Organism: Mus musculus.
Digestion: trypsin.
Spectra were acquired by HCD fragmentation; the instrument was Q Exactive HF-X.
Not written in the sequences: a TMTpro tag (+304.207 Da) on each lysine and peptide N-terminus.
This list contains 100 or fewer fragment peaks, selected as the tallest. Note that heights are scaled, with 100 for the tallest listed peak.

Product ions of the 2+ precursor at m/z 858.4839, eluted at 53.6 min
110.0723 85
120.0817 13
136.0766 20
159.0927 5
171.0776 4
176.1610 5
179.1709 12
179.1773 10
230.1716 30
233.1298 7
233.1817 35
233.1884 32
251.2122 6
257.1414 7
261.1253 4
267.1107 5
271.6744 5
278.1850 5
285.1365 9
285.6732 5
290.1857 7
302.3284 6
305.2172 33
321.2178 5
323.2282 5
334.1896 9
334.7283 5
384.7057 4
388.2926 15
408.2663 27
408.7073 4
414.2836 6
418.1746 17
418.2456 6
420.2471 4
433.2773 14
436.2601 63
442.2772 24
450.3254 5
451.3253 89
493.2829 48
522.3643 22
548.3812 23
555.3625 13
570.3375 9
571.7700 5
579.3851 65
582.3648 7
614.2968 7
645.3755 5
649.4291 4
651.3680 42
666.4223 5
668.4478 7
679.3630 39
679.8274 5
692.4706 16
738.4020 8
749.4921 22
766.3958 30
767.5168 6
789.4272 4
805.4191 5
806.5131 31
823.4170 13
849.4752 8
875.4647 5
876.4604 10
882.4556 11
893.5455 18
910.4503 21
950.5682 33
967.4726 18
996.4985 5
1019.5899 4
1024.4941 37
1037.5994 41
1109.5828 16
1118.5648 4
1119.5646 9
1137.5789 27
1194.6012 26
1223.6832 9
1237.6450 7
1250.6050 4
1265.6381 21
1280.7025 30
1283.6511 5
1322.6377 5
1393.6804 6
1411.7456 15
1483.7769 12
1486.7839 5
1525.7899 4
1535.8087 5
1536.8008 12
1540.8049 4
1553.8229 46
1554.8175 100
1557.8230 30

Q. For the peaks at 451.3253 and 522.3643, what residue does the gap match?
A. The residue mass of alanine (A) is 71.0371, which matches the gap of 71.0390.

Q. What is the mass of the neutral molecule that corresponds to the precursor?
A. Neutral mass = 2 × (m/z − 1.00728) = 1714.953 Da.

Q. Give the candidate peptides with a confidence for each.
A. MGWSGSGGLGAK
Confidence: secure
Not ruled out: n/a

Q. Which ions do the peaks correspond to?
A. 159.09 -> imm W, 305.22 -> whole tag, 408.27 -> a1, 418.17 -> int WSGS, 436.26 -> b1, 451.33 -> y1, 493.28 -> b2, 522.36 -> y2, 579.39 -> y3, 651.37 -> a3, 679.36 -> b3, 692.47 -> y4, 738.40 -> a4, 749.49 -> y5, 766.40 -> b4, 806.51 -> y6, 823.42 -> b5, 849.48 -> precursor-H2O++, 882.46 -> a6, 893.55 -> y7, 910.45 -> b6, 950.57 -> y8, 967.47 -> b7, 996.50 -> a8, 1019.59 -> y9-H2O, 1024.49 -> b8, 1037.60 -> y9, 1109.58 -> a9, 1119.56 -> b9-H2O, 1137.58 -> b9, 1194.60 -> b10, 1223.68 -> y10, 1237.65 -> a11, 1265.64 -> b11, 1280.70 -> y11

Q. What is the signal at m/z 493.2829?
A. The peak at m/z 493.2829 belongs to b2, i.e. the first 2 residues (MG), charge 1+.

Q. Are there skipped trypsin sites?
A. No site was missed.